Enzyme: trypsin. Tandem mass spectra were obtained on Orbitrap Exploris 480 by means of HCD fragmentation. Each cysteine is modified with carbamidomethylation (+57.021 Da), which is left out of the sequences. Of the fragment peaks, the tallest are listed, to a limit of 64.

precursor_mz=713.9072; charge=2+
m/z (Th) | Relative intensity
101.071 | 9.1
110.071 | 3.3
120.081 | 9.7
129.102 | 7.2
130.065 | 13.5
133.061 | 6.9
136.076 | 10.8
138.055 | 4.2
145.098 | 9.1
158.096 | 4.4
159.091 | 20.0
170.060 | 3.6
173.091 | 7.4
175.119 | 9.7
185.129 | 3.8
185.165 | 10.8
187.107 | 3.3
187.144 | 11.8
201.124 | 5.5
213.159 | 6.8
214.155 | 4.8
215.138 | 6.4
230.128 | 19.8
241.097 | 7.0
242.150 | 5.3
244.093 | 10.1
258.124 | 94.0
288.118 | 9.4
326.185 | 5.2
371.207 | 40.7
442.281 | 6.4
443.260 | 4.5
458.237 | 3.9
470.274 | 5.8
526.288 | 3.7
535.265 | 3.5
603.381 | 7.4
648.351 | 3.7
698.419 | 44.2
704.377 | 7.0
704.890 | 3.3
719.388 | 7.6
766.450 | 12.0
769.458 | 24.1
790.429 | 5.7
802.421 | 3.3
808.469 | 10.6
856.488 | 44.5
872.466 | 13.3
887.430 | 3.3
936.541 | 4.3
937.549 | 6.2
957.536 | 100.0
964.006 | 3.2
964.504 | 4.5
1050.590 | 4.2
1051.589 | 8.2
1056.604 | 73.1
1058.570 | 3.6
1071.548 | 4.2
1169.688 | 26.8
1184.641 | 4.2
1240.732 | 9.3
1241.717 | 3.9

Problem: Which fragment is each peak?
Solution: 159.091 -> Imm-W, 175.119 -> y1, 185.129 -> internal AI, 185.165 -> internal IV-CO, 201.124 -> internal VT, 213.159 -> internal IV, 230.128 -> a2, 258.124 -> b2, 371.207 -> b3, 442.281 -> a4, 470.274 -> b4, 698.419 -> y6, 769.458 -> y7, 856.488 -> y8, 957.536 -> y9, 1056.604 -> y10, 1169.688 -> y11, 1240.732 -> y12

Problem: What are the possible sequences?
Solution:
* WAIVTSAPIELAR (prob. 99%)
Likely co-fragmented peptide: TADVADNLSAQNGLYTTLIR, 3+, precursor 712.70. Ions: 173.091 -> b2, 288.118 -> b3, 603.381 -> y5, 766.450 -> y6, 1050.590 -> y9